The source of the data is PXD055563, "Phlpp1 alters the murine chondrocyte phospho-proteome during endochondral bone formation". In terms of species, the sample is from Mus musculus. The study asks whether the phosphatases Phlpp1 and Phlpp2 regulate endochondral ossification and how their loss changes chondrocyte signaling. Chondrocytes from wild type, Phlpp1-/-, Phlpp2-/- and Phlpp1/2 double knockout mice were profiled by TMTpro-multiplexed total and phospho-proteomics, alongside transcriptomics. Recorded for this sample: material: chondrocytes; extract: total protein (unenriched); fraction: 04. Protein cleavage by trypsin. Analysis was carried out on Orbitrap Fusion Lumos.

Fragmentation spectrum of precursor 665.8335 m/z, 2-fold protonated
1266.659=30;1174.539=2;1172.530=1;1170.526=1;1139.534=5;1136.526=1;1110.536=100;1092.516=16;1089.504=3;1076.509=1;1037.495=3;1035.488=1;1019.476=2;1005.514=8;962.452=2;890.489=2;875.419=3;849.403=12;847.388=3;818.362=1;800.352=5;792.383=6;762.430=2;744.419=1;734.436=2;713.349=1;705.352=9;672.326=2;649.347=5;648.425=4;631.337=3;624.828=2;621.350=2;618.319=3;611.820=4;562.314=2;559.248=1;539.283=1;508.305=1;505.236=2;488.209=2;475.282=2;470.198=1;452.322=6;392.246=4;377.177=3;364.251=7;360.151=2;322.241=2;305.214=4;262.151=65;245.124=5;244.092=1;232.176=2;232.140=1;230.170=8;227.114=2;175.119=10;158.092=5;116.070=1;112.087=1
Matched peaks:
175.119 y1 +R
262.151 y2 +S
377.177 y3 +D
505.236 y4 +Q
618.319 y5 +L
705.352 y6 +S
792.383 y7 +S
392.246 b1 +[TMTpro]-S
539.283 b2 +M[Oxidation]
713.349 b4 +SS
158.092 y1-NH3
245.124 y2-NH3
360.151 y3-NH3
488.209 y4-NH3
875.419 y8-CH4SO
475.282 b2-CH4SO
562.314 b3-CH4SO
649.347 b4-CH4SO
762.430 b5-CH4SO
890.489 b6-CH4SO
1005.514 b7-CH4SO
364.251 a1
112.087 imm. R-NH3
305.214 intact tag
Best match: [TMTpro]-SM[Oxidation]SSLQDSR
Match confidence: 0.99
Competing matches: none
Monoisotopic mass: 1329.6519 Da | Intensity explained: 40% | From protein: Golgb1 protein (Golgb1, B2RWW2) | Protein positions: 2720-2728 | Protein's organism: Mus musculus | Neutral mass: 1329.652 Da | Order not fixed by the main ion series: none